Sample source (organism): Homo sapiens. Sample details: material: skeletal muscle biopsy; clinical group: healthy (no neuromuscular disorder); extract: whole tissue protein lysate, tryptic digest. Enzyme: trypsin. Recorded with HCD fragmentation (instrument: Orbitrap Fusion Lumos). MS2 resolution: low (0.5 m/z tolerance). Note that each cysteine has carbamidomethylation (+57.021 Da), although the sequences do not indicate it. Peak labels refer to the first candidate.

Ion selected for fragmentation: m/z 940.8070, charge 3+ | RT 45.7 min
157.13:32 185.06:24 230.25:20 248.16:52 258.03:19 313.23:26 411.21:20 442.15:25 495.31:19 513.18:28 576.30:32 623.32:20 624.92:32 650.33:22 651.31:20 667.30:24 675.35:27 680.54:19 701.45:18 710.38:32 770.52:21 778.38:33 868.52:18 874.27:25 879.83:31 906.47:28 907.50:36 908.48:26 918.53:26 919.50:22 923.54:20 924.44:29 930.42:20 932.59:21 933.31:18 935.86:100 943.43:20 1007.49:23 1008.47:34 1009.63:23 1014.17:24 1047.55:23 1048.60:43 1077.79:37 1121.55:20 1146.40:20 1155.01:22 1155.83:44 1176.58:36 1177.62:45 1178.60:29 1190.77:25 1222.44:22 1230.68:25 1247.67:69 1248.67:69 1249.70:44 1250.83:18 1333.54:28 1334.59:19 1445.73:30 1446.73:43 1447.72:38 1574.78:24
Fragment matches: y11+ 1247.67 | y11+ isotope 1248.67 | y2+ 248.16 | y10+ 1176.58 | y16++ 907.50 | b7+ 778.38 | y5+ 576.30 | a2+ 157.13 | y23+++ 879.83 | b13+ 1445.73 | b8+ 906.47 | b5+ 513.18 | y6+ 675.35 | y8+ 918.53 | b3+ 313.23 | b22++ or y11-NH3+ 1230.68 | b4+ 442.15 | b12++ 667.30 | b2+ 185.06 | b9+ 1007.49 | y9+ 1047.55 | y20++ 1155.01 | b6+ 650.33 | b17-NH3++ or b17-H2O++ 943.43 | b5-H2O+ or b9-H2O++ 495.31
Peptide matches: {"ALQEAHQQTLDD[Dehydrated]LQAEEDKVNTLTK": "tentative", "ALQEAHQQTLD[Dehydrated]DLQAEEDKVNTLTK": "tentative"}